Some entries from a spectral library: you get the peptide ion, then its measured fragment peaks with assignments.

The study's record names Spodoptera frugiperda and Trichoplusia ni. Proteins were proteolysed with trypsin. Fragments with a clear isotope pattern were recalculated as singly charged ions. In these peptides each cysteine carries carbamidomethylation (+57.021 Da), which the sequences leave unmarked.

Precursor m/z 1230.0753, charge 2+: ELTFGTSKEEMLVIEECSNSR
> 120.611 [4]
> 131.577 [4]
> 136.496 [4]
> 250.724 [6]
> 326.174 [8] [b3-18]
> 408.620 [7]
> 623.256 [21] [y5]
> 752.302 [11] [y6]
> 881.343 [37] [y7]
> 975.481 [8] [b9-18]
> 994.429 [83] [y8]
> 1093.493 [62] [y9]
> 1109.999 [9]
> 1206.571 [27] [y10]
> 1207.596 [8]
> 1222.066 [22]
> 1337.621 [33] [y11]
> 1449.645 [7] [y12-17]
> 1466.668 [27] [y12]
> 1595.712 [58] [y13]
> 1723.820 [33] [y14]
> 1810.833 [12] [y15]
> 1969.913 [10]
> 2441.143 [43]
> 2459.156 [100] [p]
Certainty: secure

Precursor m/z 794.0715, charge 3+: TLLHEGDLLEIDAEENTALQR
> 150.423 [5]
> 162.146 [5]
> 175.120 [10] [y1]
> 229.119 [13] [internal DL]
> 303.178 [22] [y2]
> 342.722 [6]
> 370.756 [6]
> 416.262 [12] [y3]
> 435.555 [7]
> 465.282 [11] [b4]
> 487.299 [12] [y4]
> 534.151 [7]
> 588.352 [12] [y5]
> 702.390 [46] [y6]
> 732.835 [7]
> 749.860 [10]
> 762.946 [12]
> 766.377 [24] [b7]
> 831.428 [45] [y7]
> 879.462 [99] [b8]
> 960.474 [47] [y8]
> 990.502 [20]
> 992.546 [64] [b9]
> 1031.523 [34] [y9]
> 1121.588 [100] [b10]
> 1146.547 [73] [y10]
> 1148.523 [7]
> 1635.547 [7]
Certainty: secure